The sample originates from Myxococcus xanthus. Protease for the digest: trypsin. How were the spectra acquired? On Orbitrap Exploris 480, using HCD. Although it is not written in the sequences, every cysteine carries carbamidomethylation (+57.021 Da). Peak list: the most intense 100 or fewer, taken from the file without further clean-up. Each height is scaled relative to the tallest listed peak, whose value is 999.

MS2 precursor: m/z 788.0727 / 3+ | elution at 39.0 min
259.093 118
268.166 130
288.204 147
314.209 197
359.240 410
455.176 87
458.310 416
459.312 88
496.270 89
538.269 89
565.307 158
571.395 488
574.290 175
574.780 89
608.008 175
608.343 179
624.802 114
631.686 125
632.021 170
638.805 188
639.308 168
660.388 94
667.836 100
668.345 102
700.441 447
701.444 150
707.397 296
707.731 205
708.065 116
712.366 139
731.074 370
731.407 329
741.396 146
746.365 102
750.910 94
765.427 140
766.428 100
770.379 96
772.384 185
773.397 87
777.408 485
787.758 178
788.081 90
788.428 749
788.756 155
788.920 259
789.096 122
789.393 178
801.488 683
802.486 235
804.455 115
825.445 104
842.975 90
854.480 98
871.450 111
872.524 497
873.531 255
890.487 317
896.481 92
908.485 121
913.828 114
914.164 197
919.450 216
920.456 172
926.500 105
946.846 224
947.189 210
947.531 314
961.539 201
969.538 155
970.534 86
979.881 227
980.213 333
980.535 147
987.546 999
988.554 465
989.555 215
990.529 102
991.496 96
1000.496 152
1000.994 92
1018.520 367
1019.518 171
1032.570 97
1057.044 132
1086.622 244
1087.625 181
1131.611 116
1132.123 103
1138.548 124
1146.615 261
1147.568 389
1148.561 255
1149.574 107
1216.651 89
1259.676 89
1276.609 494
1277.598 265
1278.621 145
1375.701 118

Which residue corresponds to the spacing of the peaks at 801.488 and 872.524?
The distance between the peaks is 71.036, which fits the residue mass of alanine (A), 71.037.

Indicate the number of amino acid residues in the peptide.
Peptide length = 21 residues.

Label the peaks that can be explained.
y2 +LR = 288.20; y3 +A = 359.24; y4 +V = 458.31; y5 +L = 571.40; y6 +E = 700.44; y7 +T = 801.49; y8 +A = 872.52; y9 +D = 987.55; y10 +V = 1086.62; b7 = 772.38; b8 +F = 919.45; b9 +V = 1018.52; b10 +E = 1147.57; b10^2 = 574.29; b11 +E = 1276.61; b11^2 = 638.81; y9-18 = 969.54; a9 = 990.53; prec^3 = 788.08; internal-EE = 259.09; y4 13C = 459.31; b11^2 13C = 639.31; y6 13C = 701.44; y7 13C = 802.49; y8 13C = 873.53; b8 13C = 920.46; y9-18 13C = 970.53; y9 13C = 988.55; y9 13C2 = 989.56; b9 13C = 1019.52; y10 13C = 1087.63

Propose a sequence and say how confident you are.
FTAPHFAFVEEVDATELVALR
ID confidence: high
Close rivals: -

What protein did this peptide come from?
Dihydrolipoamide acetyltransferase component of pyruvate dehydrogenase complex (BHS09_20760, A0AAE6G1K5), residues 206 to 226 (other genes whose proteins hold it: 2).

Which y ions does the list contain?
y2, y3, y4, y5, y6, y7, y8, y9 and y10.